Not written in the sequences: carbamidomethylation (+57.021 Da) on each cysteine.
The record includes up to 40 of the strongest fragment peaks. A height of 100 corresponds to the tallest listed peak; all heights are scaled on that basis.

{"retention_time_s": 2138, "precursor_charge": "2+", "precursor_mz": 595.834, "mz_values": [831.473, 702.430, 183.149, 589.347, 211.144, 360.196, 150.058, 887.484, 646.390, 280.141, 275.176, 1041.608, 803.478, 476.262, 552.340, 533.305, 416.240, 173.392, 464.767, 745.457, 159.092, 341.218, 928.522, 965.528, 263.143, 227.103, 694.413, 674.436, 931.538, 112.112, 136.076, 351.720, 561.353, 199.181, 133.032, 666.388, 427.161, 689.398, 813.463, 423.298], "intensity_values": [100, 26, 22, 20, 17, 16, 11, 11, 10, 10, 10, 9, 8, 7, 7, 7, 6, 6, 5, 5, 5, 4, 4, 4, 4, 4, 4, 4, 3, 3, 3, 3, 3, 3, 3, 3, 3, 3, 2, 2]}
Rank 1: AAHPVLLEPIM, probability 99%
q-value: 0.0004
From protein: Elongation factor G (fusA2, A0A0D8FXL9)
Protein's organism: Ferrimicrobium acidiphilum
Observed mass: 1189.653 Da
Specificity: one end was not made by the enzyme
Fragment annotation: 831.473: b8; 702.430: b7; 183.149: int. PI-CO; 589.347: b6; 211.144: int. PI; 360.196: y3; 150.058: y1; 280.141: b3; 1041.608: b10; 803.478: a8; 476.262: b5; 552.340: int. PVLLE; 416.240: b8^2; 464.767: b9^2; 928.522: b9; 263.143: y2; 227.103: int. EP; 674.436: a7; 351.720: b7^2; 561.353: a6; 813.463: b8-H2O; 423.298: int. PVLL

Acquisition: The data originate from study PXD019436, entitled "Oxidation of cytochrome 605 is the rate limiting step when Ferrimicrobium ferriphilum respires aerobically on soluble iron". The sample was taken from Ferrimicrobium acidiphilum DSM 19497. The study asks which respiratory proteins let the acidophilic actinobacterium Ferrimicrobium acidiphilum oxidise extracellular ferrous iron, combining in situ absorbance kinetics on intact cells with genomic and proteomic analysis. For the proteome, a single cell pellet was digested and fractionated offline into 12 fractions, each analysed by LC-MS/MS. Experimental condition: run type: fraction series; strain: DSM 19497; material: cells; fraction: basic reverse phase fraction 10. Protease for the digest: trypsin. Fragmentation by HCD; spectra measured on Orbitrap Fusion.